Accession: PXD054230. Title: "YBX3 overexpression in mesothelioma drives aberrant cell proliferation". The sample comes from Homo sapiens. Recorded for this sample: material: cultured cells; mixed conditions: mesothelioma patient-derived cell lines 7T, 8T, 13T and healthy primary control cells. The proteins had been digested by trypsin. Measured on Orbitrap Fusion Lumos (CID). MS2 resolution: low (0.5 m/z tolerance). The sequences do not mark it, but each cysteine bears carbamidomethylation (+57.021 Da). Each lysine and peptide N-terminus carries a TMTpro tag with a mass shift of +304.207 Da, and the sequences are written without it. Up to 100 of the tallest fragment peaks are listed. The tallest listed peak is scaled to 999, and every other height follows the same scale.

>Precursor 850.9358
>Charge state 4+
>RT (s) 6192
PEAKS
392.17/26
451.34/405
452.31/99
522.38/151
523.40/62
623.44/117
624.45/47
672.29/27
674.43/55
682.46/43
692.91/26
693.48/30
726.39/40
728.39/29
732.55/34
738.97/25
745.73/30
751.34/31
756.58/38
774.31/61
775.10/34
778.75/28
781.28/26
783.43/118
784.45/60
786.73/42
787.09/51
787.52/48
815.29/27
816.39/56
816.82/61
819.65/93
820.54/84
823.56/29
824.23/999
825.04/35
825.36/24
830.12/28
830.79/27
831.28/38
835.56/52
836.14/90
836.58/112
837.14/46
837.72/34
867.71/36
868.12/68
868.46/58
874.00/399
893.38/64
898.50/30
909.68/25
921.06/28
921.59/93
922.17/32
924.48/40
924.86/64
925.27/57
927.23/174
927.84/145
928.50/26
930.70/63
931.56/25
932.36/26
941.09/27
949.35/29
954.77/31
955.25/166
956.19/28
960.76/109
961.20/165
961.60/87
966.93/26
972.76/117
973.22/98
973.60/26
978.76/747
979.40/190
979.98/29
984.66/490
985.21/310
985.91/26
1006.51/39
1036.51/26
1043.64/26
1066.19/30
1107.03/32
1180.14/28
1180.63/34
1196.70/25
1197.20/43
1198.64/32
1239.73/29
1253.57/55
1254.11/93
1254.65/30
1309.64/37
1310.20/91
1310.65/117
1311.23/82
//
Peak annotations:
- 451.34: y1
- 452.31: y1 M+1
- 522.38: y2
- 523.40: y2 M+1
- 623.44: y3
- 624.45: y3 M+1
- 783.43: y4
- 784.45: y4 M+1
- 961.20: b17-H2O^2
- 1043.64: y6
- 1198.64: b9
Candidate peptides: {"HTGPGILSMAN[Deamidated]AGPNTNGSQFFICTAK": 0.45, "HTGPGILSMANAGPNTN[Deamidated]GSQFFICTAK": 0.15, "something else": 0.40}
Localization is not certain.
Neutral mass: 3399.714 Da